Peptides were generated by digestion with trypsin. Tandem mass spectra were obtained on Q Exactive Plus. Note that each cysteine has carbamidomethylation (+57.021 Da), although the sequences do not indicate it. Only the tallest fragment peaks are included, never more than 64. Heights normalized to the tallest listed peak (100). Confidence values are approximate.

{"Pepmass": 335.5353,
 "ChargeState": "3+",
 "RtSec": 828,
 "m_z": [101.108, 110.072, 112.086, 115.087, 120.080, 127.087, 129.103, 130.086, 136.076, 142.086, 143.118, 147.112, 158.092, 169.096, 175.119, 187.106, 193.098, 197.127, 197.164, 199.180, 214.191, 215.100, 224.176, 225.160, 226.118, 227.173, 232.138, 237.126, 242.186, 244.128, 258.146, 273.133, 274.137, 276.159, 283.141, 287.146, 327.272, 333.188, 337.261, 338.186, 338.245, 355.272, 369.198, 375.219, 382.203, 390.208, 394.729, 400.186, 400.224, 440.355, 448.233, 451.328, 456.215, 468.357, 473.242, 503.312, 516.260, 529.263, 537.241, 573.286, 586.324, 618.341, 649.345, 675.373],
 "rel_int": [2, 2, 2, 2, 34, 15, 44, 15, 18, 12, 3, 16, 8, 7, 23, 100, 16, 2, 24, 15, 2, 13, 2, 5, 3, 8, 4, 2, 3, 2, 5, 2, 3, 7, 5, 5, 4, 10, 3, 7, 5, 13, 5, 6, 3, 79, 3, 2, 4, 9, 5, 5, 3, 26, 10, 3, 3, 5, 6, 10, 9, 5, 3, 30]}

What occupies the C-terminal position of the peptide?
Arginine (R)

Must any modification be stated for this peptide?
Yes, this peptide has oxidation on M5.

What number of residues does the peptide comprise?
Its length is 9 residues.

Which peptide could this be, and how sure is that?
KILIM(ox)GGTR
Reliability: 0.99
Alternatives: -

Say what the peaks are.
| m/z | ion |
|---|---|
| 101.108 | a1 |
| 112.086 | imm R-NH3 |
| 158.092 | y1-NH3 |
| 175.119 | y1 |
| 214.191 | a2 |
| 224.176 | b2-H2O |
| 225.160 | b2-NH3 |
| 242.186 | b2 |
| 327.272 | a3 |
| 333.188 | y3 |
| 337.261 | b3-H2O |
| 338.245 | b3-NH3 |
| 355.272 | b3 |
| 382.203 | y7++ |
| 390.208 | y4 |
| 440.355 | a4 |
| 451.328 | b4-NH3 |
| 468.357 | b4 |
| 473.242 | y5-CH4SO |
| 537.241 | y5 |